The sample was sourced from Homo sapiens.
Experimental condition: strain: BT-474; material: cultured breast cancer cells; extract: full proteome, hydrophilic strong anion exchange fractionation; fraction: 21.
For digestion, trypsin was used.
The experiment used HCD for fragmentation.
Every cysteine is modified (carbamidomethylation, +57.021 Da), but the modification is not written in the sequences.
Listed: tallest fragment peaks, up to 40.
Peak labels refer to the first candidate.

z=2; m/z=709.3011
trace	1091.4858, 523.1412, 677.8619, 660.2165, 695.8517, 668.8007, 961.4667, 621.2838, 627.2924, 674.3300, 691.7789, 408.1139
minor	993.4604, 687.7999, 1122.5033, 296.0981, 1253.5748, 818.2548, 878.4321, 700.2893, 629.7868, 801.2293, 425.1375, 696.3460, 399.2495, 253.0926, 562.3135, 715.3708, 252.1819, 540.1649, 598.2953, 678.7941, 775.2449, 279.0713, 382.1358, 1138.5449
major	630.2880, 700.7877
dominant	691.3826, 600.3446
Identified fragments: 600.34 y5; 715.37 y6 +D; 878.43 y7 +Y; 993.46 y8 +D; 1122.50 y9 +E; 630.29 y10^2 +H; 296.10 b2 +(+43.01)-DH; 425.14 b3 +E; 540.16 b4 +D; 818.25 b6 +YD; 621.28 y10-H2O^2; 700.29 prec-H2O^2; 700.79 prec-NH3^2; 382.14 HED internal
Leading candidate: (+43.01)-DHEDYDPQTVR (confidence 99%)
Elemental formula: C58H84N18O24
Backbone bonds with an ion: 6 of 10
Order taken from the database: P7-R11